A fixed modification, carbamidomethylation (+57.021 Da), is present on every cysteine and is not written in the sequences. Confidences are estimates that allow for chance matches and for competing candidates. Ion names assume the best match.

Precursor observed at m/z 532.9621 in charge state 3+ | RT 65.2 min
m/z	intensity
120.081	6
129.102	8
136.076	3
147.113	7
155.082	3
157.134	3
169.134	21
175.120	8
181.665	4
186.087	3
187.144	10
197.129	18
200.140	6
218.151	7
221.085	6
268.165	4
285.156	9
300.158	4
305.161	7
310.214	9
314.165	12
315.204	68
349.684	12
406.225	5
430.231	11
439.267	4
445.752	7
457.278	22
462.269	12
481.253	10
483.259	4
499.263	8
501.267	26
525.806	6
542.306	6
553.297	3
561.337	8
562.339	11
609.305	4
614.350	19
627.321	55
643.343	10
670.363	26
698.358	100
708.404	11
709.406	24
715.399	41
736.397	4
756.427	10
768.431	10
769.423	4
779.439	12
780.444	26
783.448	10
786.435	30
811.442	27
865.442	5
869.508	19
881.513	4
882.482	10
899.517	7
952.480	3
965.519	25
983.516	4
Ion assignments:
147.113: y1
218.151: y2
315.204: y3
430.231: y4
501.267: y5
614.350: y6
715.399: y7
786.435: y8
899.517: y9
499.263: b5
627.321: b7
314.165: b7²⁺
698.358: b8
349.684: b8²⁺
811.442: b9
406.225: b9²⁺
882.482: b10
983.516: b11
129.102: y1-H2O
200.140: y2-H2O
483.259: y5-H2O
768.431: y8-H2O
881.513: y9-H2O
481.253: b5-H2O
609.305: b7-H2O
305.161: b7-H2O²⁺
865.442: b10-NH3
965.519: b11-H2O
670.363: a8
783.448: a9
300.158: internal IAD
Assignment: RASPSAGALATIADPAK
Posterior probability: 99%
Close rivals: none
Modifications: none
Molecular formula: C68H117N21O23
Explained intensity: 65%
Cleavages seen: 11 of 16
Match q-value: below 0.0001
Source protein: Indole-3-glycerol phosphate synthase (trpC, P9WFX7)
Residues: 60-76
Taxon: Mycobacterium tuberculosis
Precursor neutral mass: 1595.864 Da
Residues whose order the peaks leave open: R1-S5, A6-G7
Likely co-fragmented peptide: VGQAFVSSLR/2 at m/z 532.30, with y1 175.120, b3 285.156, y4 462.269, y5 561.337, y6 708.404, y7 779.439

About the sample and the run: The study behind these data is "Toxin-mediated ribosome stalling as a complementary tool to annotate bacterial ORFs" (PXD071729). The sample was taken from Mycobacterium tuberculosis H37Rv. Digestion: trypsin. Acquisition was done on Orbitrap Eclipse.